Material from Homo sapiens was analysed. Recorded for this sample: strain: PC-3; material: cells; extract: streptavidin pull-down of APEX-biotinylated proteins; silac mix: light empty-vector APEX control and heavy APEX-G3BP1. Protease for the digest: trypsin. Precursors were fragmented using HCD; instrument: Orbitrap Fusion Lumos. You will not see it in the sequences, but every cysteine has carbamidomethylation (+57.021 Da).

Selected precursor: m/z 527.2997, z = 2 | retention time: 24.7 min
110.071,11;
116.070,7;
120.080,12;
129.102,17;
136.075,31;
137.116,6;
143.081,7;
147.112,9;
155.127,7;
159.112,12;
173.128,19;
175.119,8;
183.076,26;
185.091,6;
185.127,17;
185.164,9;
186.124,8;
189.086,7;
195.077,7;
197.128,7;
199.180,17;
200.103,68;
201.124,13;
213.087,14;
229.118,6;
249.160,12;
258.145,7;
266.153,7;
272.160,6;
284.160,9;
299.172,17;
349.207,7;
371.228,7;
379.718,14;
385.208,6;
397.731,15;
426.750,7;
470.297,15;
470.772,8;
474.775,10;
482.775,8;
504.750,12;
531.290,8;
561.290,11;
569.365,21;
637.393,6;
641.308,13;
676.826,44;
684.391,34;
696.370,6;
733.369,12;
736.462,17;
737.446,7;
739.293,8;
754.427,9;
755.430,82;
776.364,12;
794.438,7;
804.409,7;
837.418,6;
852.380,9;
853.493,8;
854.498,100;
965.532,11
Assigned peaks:
185.13,y1
272.16,y2
371.23,y3
470.30,y4
569.37,y5
684.39,y6
755.43,y7
854.50,y8
200.10,b2
299.17,b3
965.53,y9-17
482.78,y9-18^2
183.08,b2-17
385.21,int(VADV)
Proposed peptide: AQVADVVVSR[Label:13C(6)15N(4)]
Posterior probability: 0.99
Modifications: a heavy SILAC label on R10 | Monoisotopic mass: 1052.5854 Da | Bond coverage: 8 of 9 | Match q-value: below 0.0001 | Protein's organism: Homo sapiens | Observed mass: 1052.585 Da | Stretches of unproven order: A1-Q2